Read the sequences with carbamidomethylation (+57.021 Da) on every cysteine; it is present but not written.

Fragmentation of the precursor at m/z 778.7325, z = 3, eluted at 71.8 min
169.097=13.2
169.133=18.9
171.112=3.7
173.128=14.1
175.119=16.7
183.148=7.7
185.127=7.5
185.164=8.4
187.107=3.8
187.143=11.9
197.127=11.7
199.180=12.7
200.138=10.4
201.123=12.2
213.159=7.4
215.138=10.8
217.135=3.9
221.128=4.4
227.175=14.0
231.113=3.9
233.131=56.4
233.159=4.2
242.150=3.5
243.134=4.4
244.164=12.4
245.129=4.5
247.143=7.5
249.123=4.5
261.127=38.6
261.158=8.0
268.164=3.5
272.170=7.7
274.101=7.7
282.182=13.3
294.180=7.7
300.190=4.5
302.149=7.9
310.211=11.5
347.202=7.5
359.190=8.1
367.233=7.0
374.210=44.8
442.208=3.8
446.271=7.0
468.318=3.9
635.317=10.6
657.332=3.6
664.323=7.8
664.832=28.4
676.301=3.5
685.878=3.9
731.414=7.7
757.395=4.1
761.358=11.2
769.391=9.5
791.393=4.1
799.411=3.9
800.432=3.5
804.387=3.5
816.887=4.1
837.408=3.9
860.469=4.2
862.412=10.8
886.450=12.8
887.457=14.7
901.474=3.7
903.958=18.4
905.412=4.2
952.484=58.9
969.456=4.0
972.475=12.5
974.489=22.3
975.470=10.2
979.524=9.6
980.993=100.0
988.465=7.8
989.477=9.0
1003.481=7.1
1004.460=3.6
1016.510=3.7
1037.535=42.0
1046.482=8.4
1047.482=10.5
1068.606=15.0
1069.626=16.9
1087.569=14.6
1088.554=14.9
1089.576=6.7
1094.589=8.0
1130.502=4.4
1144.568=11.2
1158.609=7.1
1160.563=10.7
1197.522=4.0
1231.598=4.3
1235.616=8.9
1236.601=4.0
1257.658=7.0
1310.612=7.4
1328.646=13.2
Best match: M[Oxidation]LIGPPEELSLRPSANSMTFK
P(correct): 0.90
Backbone bonds with an ion: 5 of 20
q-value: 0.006
Measured neutral mass: 2333.176 Da
Residues whose order the peaks leave open: M1-L2, P6-T19, F20-K21
Annotated peaks: 197.127 [b2-CH4SO]; 233.131 [a2]; 261.127 [b2]; 268.164 [int IGP]; 294.180 [y2]; 310.211 [b3-CH4SO]; 367.233 [b4-CH4SO]; 374.210 [b3]; 757.395 [prec-CH4SO 3+]; 903.958 [y16 2+]; 952.484 [y17 2+]; 972.475 [y18-NH3 2+]; 980.993 [y18 2+]; 1037.535 [y19 2+]

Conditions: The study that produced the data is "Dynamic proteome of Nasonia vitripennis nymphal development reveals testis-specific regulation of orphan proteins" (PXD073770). The biological source of the sample is Nasonia vitripennis. Digest: trypsin. Run on Q Exactive HF.